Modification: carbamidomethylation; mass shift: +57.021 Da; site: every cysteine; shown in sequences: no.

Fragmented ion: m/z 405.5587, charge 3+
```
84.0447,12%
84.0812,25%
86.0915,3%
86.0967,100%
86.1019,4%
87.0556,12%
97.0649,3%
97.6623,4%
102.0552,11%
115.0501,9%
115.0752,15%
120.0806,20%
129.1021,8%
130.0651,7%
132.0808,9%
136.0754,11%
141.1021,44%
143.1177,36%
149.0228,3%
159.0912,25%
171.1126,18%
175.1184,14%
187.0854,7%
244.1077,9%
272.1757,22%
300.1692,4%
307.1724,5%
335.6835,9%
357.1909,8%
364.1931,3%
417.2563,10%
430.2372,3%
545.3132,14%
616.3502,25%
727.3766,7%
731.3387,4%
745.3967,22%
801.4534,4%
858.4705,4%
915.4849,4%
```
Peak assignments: 84.0447 is immonium E-H2O | 86.0967 is immonium L/I | 102.0552 is immonium E | 143.1177 is internal GL-CO | 159.0912 is immonium W | 171.1126 is internal GL | 175.1184 is y1 | 244.1077 is internal WG | 272.1757 is a2 | 300.1692 is b2 | 357.1909 is b3 | 364.1931 is y5-H2O 2+ | 417.2563 is y2 | 545.3132 is y3 | 616.3502 is y4 | 727.3766 is y5-H2O | 745.3967 is y5 | 858.4705 is y6
Putative IDs:
  LWGLEAQK[GG]R (0.99)
Bond coverage: 7 of 8
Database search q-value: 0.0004
Protein's organism: Mus musculus
Measured neutral mass: 1213.654 Da
Order not shown by the fragments: L1-W2

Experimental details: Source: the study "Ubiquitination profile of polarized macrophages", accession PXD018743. In terms of species, the sample is from Mus musculus. Sample details: material: macrophages; treatment: vehicle (PBS); extract: K-ε-GG ubiquitin remnant peptide enrichment. The peptides come from proteins digested with trypsin. Instrument: Q Exactive; fragmentation: HCD.